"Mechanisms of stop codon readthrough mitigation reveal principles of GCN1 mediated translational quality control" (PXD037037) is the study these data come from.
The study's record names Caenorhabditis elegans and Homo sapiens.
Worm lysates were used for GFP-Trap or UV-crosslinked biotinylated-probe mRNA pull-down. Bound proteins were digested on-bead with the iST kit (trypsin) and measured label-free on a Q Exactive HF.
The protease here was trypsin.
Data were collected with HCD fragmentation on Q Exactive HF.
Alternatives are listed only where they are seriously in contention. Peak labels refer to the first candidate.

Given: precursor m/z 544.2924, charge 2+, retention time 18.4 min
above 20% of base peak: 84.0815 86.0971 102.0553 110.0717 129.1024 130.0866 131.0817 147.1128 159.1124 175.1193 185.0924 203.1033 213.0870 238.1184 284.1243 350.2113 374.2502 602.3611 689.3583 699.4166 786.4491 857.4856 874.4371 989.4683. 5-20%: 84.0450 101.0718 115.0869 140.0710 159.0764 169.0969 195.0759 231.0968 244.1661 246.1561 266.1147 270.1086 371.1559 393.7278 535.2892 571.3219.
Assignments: y(1) +K 147.1128; y(5) 602.3611; y(6) +P 699.4166; y(6)++ 350.2113; y(7) +S 786.4491; y(7)++ 393.7278; y(8) +A 857.4856; b(2) +ET 231.0968; y(1)-H2O 129.1024; y(1)-NH3 130.0866; b(2)-H2O 213.0870; b(3)-H2O 284.1243; b(4)-H2O 371.1559; a(1) 102.0553; a(2) 203.1033; precursor-H2O++ 535.2892; int. AS-CO 131.0817; int. AS 159.0764; int. PA 169.0969; int. SP 185.0924; E-H2O immonium 84.0450; K-NH3 immonium 84.0815; L/I immonium 86.0971
Proposed peptide: ETASPAIRDK
Posterior probability: 0.99
Runners-up: none
Mods: none
Monoisotopic mass: 1086.5669 Da
Precursor mass error: +3.0 ppm
Explained intensity: 66%
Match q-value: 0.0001
Protein: DUF148 domain-containing protein (CELE_K02B7.3, O45637)
Location: 43-52
Residues the ladder does not order: E1-T2, A6-D9